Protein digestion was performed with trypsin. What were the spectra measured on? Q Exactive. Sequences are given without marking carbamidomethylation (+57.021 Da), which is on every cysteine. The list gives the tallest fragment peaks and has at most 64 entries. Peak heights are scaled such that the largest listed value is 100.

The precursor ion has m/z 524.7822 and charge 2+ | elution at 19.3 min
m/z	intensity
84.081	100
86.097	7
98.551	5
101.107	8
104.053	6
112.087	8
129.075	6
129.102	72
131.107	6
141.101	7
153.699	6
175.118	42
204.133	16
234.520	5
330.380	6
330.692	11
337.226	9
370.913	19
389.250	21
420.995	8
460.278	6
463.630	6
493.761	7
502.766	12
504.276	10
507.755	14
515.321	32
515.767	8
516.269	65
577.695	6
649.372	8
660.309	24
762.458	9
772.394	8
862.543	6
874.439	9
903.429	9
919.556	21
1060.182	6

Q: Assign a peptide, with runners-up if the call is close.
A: KMERDTIR
Assignment confidence: 95%

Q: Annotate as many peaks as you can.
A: 84.081: K-17 immonium, 86.097: L/I immonium, 101.107: a(1), 104.053: M immonium, 112.087: R-17 immonium, 175.118: y(1), 330.692: y(5)^2, 389.250: y(3), 504.276: y(4), 516.269: precursor-17^2, 660.309: b(5), 772.394: y(6)-17, 874.439: b(7), 903.429: y(7)-17

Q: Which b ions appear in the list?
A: b5 and b7.

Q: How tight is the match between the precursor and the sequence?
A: We calculate m/z 524.7820, so the error is +0.3 ppm.

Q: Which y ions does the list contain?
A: y1, y3, y4 and y5.

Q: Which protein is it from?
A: Large ribosomal subunit protein mL40 (MRPL40, Q9NQ50, Homo sapiens), residues 130 to 137.